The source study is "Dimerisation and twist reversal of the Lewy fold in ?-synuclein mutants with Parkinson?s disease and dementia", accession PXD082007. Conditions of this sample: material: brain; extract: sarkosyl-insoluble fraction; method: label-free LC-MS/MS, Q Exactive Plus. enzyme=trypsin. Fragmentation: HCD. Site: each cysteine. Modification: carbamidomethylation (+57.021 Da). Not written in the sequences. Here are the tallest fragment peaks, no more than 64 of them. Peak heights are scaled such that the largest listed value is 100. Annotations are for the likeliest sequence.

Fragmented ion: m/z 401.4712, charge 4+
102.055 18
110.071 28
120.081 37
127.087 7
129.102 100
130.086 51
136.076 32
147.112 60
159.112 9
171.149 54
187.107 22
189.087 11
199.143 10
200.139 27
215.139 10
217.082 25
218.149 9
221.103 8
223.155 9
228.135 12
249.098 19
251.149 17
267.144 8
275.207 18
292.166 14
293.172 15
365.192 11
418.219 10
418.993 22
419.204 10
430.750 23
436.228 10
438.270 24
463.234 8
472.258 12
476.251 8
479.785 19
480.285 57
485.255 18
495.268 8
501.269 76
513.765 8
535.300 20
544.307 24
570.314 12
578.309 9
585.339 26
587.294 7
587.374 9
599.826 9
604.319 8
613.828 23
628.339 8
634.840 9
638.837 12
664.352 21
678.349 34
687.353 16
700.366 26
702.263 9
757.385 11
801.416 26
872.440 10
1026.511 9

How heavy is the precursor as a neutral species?
Take the m/z, subtract 1.00728, multiply what remains by 4, and you get 1601.856 Da.

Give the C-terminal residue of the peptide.
K (lysine).

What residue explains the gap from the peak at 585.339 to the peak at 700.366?
The gap equals 115.027 and corresponds to aspartate (D), which has a residue mass of 115.027.

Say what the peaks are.
- imm. H, 110.071
- imm. F, 120.081
- y1-H2O, 129.102
- y1-NH3, 130.086
- imm. Y, 136.076
- y1, 147.112
- a2, 171.149
- b2, 199.143
- y2, 275.207
- y4^2+, 293.172
- internal VQH, 365.192
- internal QHLG, 436.228
- y3, 438.270
- y8-H2O^2+, 476.251
- y8^2+, 485.255
- y9^2+, 513.765
- y4, 585.339
- y11^2+, 638.837
- y5, 700.366
- y6, 801.416

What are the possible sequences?
VVQHLGPATDFYKK (almost certain)

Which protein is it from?
Protein transport protein Sec24B (SEC24B, O95487), residues 837 to 850.

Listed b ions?
b2.

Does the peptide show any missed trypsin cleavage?
1 in total, after K13.

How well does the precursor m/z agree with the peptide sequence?
Theoretical m/z 401.4714; mass error -0.5 ppm.